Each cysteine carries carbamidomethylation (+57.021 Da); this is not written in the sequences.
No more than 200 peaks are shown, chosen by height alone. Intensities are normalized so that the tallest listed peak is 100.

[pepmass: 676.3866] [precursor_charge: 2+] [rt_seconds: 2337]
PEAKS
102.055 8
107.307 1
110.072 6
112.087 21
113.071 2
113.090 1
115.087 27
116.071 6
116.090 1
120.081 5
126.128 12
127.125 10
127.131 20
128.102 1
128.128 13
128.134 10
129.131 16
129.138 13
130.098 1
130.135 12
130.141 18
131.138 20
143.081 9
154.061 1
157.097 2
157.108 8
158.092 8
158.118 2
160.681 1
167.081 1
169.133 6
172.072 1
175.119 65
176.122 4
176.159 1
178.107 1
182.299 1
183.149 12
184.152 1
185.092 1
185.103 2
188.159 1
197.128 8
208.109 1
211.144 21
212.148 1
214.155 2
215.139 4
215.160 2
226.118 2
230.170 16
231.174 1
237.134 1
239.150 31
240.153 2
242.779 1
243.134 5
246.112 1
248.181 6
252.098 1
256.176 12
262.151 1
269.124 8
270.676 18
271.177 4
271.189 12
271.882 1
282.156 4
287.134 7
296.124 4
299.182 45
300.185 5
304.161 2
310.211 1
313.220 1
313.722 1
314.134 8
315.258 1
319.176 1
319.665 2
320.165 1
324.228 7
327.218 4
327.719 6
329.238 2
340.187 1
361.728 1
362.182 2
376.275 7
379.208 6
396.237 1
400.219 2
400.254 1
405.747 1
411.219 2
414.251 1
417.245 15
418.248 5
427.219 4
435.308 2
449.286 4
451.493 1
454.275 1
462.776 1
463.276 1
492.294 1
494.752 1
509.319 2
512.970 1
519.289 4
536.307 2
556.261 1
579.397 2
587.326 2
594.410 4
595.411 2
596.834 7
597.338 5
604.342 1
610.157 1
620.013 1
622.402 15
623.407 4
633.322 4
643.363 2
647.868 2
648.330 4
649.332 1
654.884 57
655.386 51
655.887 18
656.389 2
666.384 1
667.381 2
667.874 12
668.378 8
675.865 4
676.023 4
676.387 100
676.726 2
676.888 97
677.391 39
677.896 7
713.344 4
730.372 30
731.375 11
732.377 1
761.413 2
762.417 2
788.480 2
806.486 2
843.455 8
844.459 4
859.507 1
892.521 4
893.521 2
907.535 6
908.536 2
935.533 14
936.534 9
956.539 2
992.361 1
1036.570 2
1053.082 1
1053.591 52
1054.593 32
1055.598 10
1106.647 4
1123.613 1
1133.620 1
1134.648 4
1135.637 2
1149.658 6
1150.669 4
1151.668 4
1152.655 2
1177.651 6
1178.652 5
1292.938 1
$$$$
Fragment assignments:
- 102.055: immonium E
- 112.087: immonium R-NH3
- 113.090: immonium R-NH3 iso1
- 115.087: a1
- 116.090: a1 iso1
- 143.081: b1
- 157.097: int PS-CO
- 157.108: y1-H2O
- 158.092: y1-NH3
- 167.081: int PS-H2O
- 175.119: y1
- 176.122: y1 iso1
- 183.149: int PL-CO
- 184.152: int PL-CO iso1
- 185.092: int PS
- 211.144: int PL
- 212.148: int PL iso1
- 215.139: int EL-CO
- 243.134: int EL
- 271.189: a2
- 282.156: b2-NH3
- 287.134: y2-NH3
- 296.124: int PSE-H2O
- 299.182: b2
- 300.185: b2 iso1
- 304.161: y2
- 314.134: int PSE
- 324.228: int PLL
- 379.208: b3-NH3
- 396.237: b3
- 400.219: y3-NH3
- 417.245: y3
- 418.248: y3 iso1
- 427.219: int LPSE
- 492.294: b4-NH3
- 509.319: b4
- 556.261: int PSELE
- 594.410: a5
- 595.411: a5 iso1
- 596.834: y10-NH3++
- 597.338: y10-NH3++ iso1
- 622.402: b5
- 623.407: b5 iso1
- 633.322: y5
- 667.381: precursor-H2O++
- 667.874: precursor-NH3++
- 668.378: precursor-NH3++ iso1
- 676.387: precursor++
- 676.888: precursor++ iso1
- 677.391: precursor++ iso2
- 677.896: precursor++ iso3
- 713.344: y6-NH3
- 730.372: y6
- 731.375: y6 iso1
- 732.377: y6 iso2
- 788.480: b7-H2O
- 806.486: b7
- 843.455: y7
- 844.459: y7 iso1
- 907.535: a8
- 908.536: a8 iso1
- 935.533: b8
- 936.534: b8 iso1
- 956.539: y8
- 1036.570: y9-NH3
- 1053.591: y9
- 1054.593: y9 iso1
- 1055.598: y9 iso2
- 1149.658: a10
- 1150.669: a10 iso1
- 1151.668: a10 iso2
- 1177.651: b10
- 1178.652: b10 iso1
Suggested sequence: [+43.0058]-VRPLLPSELER
Conf.: secure
Chemical formula: C59H102N18O18; Calculated mass: 1350.7619 Da; Precursor error: -2.4 ppm; Intensity explained: 61%; Cleavages seen: 10 of 10; Protein's organism: Homo sapiens; Residues the ladder does not order: none

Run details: The biological material was derived from Homo sapiens. Sample conditions: strain: U1810; material: lung cancer cell line cells; time: 32 h after transfection; method: TMT-10plex, HiRIEF, Q Exactive. Digestion enzyme: trypsin. Fragmentation by HCD.